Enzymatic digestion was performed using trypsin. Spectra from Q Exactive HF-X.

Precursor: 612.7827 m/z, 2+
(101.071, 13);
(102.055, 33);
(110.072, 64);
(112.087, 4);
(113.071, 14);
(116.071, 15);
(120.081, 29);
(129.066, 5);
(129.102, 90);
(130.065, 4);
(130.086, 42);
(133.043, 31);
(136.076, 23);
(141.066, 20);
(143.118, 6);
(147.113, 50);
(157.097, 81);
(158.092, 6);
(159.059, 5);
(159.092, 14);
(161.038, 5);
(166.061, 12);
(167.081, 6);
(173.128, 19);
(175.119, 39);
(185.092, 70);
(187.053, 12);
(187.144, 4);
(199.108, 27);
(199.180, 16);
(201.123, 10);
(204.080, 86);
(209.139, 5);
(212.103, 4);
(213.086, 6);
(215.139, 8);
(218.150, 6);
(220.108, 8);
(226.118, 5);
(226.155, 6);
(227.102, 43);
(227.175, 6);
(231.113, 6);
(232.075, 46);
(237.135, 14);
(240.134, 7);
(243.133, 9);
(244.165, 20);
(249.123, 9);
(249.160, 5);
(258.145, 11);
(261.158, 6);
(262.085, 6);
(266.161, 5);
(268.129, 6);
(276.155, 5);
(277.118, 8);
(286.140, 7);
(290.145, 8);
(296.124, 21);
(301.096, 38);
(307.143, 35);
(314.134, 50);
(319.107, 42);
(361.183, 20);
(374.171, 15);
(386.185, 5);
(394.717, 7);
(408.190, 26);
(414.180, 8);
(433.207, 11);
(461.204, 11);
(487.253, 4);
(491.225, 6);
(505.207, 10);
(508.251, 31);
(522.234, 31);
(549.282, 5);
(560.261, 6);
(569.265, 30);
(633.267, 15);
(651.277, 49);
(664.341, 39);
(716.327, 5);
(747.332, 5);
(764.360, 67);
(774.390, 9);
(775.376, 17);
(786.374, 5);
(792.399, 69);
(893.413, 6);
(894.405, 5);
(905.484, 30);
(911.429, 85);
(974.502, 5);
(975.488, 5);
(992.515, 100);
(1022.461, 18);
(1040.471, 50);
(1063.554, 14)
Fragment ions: 147.113 y1 +K, 307.143 y2 +C[Carbamidomethyl], 408.190 y3 +T, 522.234 y4 +N, 651.277 y5 +E, 764.360 y6 +L, 911.429 y7 +F, 1040.471 y8 +E, 569.265 y9++ +P, 185.092 b2 +SP, 314.134 b3 +E, 461.204 b4 +F, 129.102 y1-H2O, 130.086 y1-NH3, 505.207 y4-NH3, 633.267 y5-H2O, 747.332 y6-NH3, 374.171 y6-NH3++, 893.413 y7-H2O, 894.405 y7-NH3, 1022.461 y8-H2O, 560.261 y9-H2O++, 167.081 b2-H2O, 296.124 b3-H2O, 157.097 a2, 286.140 a3, 433.207 a4, 487.253 internal-PEFL, 102.055 E immonium, 120.081 F immonium, 133.043 C(cam) immonium
Possible peptides:
1. SPEFLENTC[Carbamidomethyl]K, probability 99%
Modifications: carbamidomethylation on C9 | Monoisotopic mass: 1223.5492 Da | Error: +1.3 ppm | Bond coverage: 9 of 9 | Residues the ladder does not order: none